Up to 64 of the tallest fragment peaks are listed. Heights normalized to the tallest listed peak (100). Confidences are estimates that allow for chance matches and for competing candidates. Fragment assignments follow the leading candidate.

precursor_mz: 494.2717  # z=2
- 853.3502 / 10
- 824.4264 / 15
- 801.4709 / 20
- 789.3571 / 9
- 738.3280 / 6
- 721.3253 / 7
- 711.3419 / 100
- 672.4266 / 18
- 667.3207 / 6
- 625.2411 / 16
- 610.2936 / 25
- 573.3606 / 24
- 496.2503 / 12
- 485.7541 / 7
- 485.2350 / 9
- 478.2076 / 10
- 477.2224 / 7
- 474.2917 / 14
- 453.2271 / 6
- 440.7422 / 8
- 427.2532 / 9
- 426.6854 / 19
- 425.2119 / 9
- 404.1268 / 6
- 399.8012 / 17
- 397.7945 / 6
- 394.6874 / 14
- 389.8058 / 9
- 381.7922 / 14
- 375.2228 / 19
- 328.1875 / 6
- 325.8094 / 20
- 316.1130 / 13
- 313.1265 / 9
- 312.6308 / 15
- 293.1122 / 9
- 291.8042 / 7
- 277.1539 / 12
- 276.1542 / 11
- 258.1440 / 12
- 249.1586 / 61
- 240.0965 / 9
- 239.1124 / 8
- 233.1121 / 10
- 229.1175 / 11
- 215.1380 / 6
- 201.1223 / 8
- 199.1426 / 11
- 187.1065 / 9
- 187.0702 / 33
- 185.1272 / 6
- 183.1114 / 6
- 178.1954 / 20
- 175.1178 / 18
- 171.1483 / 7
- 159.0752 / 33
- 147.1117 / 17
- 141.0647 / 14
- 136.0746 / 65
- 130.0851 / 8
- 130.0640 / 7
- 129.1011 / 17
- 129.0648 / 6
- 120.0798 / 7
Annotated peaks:
- y1 +K, 147.1117
- y2 +E, 276.1542
- y3 +V, 375.2228
- y4 +V, 474.2917
- y5 +V, 573.3606
- y6 +V, 672.4266
- y7 +E, 801.4709
- b2 +GE, 187.0702
- b3 +E, 316.1130
- y1-H2O, 129.1011
- y1-NH3, 130.0851
- y2-H2O, 258.1440
- a2, 159.0752
- precursor-NH3^2, 485.7541
- internal EVV, 328.1875
- internal EVVV, 427.2532
Proposed peptides:
1. GEEVVVVEK (99%)
Mods: none
Elemental formula: C43H74N10O16
Error: +0.4 ppm
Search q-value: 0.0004
Taxon: Homo sapiens
Order taken from the database: G1-E2

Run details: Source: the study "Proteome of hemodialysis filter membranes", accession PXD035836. The analysed material came from Homo sapiens. The sample: material: hemodialysis membrane eluate; clinical group: end stage renal disease; treatment: hemodialysis; extract: chaotropic buffer elution; method: Orbitrap Fusion Lumos. Cleavage enzyme: trypsin. Ion dissociation was performed by HCD.